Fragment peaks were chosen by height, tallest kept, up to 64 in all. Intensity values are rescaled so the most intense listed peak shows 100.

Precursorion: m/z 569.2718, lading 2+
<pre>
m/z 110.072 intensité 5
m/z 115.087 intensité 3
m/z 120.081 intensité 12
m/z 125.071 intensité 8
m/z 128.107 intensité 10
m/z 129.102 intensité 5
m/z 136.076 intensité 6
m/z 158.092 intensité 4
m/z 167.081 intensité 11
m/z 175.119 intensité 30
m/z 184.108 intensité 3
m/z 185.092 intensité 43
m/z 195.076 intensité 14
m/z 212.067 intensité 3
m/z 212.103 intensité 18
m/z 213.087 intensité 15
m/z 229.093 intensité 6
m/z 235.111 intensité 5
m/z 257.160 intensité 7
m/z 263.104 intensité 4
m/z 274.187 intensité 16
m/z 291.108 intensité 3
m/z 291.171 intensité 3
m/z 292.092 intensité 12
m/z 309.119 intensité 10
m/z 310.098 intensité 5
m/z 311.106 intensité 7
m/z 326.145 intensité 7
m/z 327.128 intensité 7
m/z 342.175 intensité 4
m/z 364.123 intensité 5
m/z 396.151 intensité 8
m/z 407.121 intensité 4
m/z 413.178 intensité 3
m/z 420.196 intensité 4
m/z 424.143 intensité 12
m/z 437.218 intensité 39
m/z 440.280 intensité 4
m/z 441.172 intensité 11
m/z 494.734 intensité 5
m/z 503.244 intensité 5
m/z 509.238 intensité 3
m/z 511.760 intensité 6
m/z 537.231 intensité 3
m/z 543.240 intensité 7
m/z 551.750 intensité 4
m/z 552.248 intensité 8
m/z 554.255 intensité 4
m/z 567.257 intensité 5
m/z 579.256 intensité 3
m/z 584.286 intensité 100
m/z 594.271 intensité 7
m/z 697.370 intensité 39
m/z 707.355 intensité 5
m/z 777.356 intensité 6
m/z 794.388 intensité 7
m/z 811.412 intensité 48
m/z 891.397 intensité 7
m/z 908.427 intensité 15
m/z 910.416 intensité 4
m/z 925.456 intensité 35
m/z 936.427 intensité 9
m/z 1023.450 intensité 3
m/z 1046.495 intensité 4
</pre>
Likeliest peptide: DPNNLFM(diox)VR, probability 90%
Chemical formula: C48H76N14O16S
Calculated mass: 1136.5284 Da
Precursor error: +0.5 ppm
Intensity explained: 76%
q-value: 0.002
From protein: 26S proteasome non-ATPase regulatory subunit 2 (PSMD2, Q13200)
Residues: 755-763
Neutral mass: 1136.529 Da
Order taken from the database: none
Interpreted peaks: 120.08 F immonium, 158.09 y1-NH3, 175.12 y1, 184.11 internal PN-CO, 185.09 a2, 195.08 b2-H2O, 212.10 internal PN, 213.09 b2, 229.09 internal NN, 235.11 internal M(diox)V-CO, 257.16 y2-NH3, 263.10 internal M(diox)V, 274.19 y2, 309.12 b3-H2O, 311.11 internal FM(diox), 326.15 internal PNN, 327.13 b3, 342.18 internal NNL, 413.18 a4, 424.14 b4-NH3, 437.22 y3, 441.17 b4, 503.24 y8-NH3²⁺, 511.76 y8²⁺, 537.23 b5-NH3, 554.26 b5, 567.26 y4-NH3, 584.29 y4, 697.37 y5, 794.39 y6-NH3, 811.41 y6, 908.43 y7-NH3, 925.46 y7

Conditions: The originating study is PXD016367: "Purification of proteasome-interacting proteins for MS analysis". Sample organism: Homo sapiens. The study screens for proteins that interact with the proteasome in human HCT116 cells. Cells with an endogenous PSMD6-EGFP-3xFLAG knock-in and untagged wild-type cells were formaldehyde cross-linked, and proteasome complexes were affinity-purified with anti-FLAG beads for LC-MS/MS, with wild type as the background control. Recorded for this sample: strain: HCT116; material: cells; genotype: PSMD6-EGFP-3xFLAG knock-in (homozygous); treatment: formaldehyde cross-linking 0.2%; extract: anti-FLAG pull-down, FLAG peptide elution. The peptides result from digestion with trypsin. Spectra were acquired by HCD fragmentation; the instrument was Q Exactive.